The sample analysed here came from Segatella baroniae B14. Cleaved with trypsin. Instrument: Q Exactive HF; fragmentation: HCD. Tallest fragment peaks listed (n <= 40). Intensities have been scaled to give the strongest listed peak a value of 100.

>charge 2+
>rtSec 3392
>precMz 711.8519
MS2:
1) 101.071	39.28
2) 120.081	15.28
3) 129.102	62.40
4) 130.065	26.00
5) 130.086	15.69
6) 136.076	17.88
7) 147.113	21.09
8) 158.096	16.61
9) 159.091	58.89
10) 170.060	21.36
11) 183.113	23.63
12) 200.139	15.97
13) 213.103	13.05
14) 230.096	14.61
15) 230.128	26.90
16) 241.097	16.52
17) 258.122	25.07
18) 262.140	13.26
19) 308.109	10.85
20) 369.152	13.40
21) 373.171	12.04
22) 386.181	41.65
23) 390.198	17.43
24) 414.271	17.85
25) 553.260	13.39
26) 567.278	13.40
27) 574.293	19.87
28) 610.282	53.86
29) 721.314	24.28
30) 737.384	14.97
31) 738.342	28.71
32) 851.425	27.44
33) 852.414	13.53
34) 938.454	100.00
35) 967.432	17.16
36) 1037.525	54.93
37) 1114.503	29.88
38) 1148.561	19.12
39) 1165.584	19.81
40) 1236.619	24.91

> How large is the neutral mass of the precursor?
It is 1421.689 Da, since (m/z − 1.00728) × 2 gives that value.

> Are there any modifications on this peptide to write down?
Negative.

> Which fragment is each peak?
147.113 y1 +K, 262.140 y2 +D, 390.198 y3 +Q, 553.260 y4 +Y, 610.282 y5 +G, 738.342 y6 +Q, 851.425 y7 +L, 938.454 y8 +S, 1037.525 y9 +V, 1165.584 y10 +Q, 1236.619 y11 +A, 258.122 b2 +WA, 386.181 b3 +Q, 129.102 y1-H2O, 130.086 y1-NH3, 373.171 y3-NH3, 721.314 y6-NH3, 1148.561 y10-NH3, 574.293 y10-H2O²⁺, 369.152 b3-NH3, 230.128 a2, 101.071 immonium Q, 136.076 immonium Y, 159.091 immonium W

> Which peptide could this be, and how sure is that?
WAQVSLQGYQDK
Est. probability: 0.99

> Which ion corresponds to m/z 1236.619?
m/z 1236.619, ion y11, the last 11 residues (AQVSLQGYQDK), charge 1+.

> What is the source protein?
Dipeptidyl-peptidase (PBR_0035, D8DXK2), residues 255 to 266.

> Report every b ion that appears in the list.
b2 and b3.

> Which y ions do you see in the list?
y1, y2, y3, y4, y5, y6, y7, y8, y9, y10 and y11.